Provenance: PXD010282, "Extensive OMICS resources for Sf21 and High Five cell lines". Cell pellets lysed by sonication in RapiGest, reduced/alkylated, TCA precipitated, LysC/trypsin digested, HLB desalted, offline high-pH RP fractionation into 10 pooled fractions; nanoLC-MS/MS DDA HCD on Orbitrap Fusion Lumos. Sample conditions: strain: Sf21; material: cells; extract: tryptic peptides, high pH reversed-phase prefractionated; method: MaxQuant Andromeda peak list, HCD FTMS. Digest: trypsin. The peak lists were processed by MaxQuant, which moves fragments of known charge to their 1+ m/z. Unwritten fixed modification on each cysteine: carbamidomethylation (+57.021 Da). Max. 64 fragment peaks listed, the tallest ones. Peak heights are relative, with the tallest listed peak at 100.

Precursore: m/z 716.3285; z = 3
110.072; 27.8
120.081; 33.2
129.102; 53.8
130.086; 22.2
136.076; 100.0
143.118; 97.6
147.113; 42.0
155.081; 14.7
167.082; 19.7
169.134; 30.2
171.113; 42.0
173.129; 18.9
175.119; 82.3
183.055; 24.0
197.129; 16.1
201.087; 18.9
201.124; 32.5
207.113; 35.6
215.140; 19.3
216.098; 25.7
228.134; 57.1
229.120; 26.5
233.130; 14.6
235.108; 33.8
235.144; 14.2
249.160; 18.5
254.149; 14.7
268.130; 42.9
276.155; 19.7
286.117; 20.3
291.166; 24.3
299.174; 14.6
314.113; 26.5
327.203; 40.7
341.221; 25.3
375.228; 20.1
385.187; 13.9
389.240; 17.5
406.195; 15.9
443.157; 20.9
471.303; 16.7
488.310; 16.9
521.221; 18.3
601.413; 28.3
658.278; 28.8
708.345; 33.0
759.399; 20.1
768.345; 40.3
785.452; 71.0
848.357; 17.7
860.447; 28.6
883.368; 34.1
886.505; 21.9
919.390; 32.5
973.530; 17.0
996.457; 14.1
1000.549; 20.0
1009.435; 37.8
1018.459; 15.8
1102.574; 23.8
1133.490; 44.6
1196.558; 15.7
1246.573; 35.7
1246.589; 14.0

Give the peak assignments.
147.113  y1 +K
291.166  y3 +GS
406.195  y4 +D
521.221  y5 +D
658.278  y6 +H
848.357  y7 +W[Trp->Kynurenin]
919.390  y8 +A
1018.459  y9 +V
1133.490  y10 +D
1246.573  y11 +L
171.113  b2 +AV
299.174  b3 +Q
129.102  y1-H2O
130.086  y1-NH3
143.118  a2
254.149  int GPV
110.072  imm H

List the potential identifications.
AVQSM[Oxidation]DGPVLDVAW[Trp->Kynurenin]HDDGSK
Reliability: 90%

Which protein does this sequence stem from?
Protein Rae1 (LOC118277364, A0A9R0DG54, Spodoptera frugiperda), residues 61 to 80 (other genes whose proteins hold it: 1).